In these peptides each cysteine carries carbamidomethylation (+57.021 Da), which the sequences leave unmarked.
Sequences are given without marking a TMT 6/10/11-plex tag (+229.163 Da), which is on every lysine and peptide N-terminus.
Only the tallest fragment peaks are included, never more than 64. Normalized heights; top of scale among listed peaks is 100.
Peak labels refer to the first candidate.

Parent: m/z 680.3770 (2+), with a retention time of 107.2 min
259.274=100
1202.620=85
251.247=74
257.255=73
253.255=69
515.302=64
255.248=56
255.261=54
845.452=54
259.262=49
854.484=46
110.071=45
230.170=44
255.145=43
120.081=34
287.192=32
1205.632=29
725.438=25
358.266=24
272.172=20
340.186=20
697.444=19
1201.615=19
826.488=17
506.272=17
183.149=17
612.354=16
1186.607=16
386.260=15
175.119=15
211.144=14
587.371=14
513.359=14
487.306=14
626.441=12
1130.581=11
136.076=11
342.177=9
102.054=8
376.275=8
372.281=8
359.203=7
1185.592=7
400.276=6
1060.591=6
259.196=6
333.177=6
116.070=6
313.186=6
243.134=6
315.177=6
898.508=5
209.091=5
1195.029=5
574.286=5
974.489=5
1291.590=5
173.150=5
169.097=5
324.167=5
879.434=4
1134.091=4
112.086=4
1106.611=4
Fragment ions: y1 at 175.119, y2 at 272.172, y3 at 359.203, y4 at 506.272, y7 at 845.452, y8 at 974.489, b1 at 287.192, b2 at 386.260, b3 at 515.302, b4 at 612.354, b5 at 725.438, b6 at 854.484, y2-NH3 at 255.145, y3-NH3 at 342.177, a1 at 259.196, a2 at 358.266, a3 at 487.306, a5 at 697.444, a6 at 826.488, internal EPI at 340.186, internal PIEFS at 574.286, Imm-E at 102.054, Imm-R-NH3 at 112.086, Imm-F at 120.081, cleaved tag at 230.170
Interpretation: GVEPIEFSPR
Confidence: almost certain
PTMs: only the fixed ones
Elemental formula: C59[13C]4H99N14[15N]O18
Precursor error: -0.2 ppm
Explained intensity: 39%
Cleavages seen: 9 of 9
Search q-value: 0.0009

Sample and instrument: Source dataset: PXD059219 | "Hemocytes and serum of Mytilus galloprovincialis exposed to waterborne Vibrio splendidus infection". Derived from Mytilus galloprovincialis. Recorded for this sample: run type: fraction series; material: hemocytes; tmt mix: 5 control and 5 Vibrio splendidus infected pools; fraction: high pH fraction 4. The digestion used trypsin. Instrument for these spectra: LTQ Orbitrap Elite.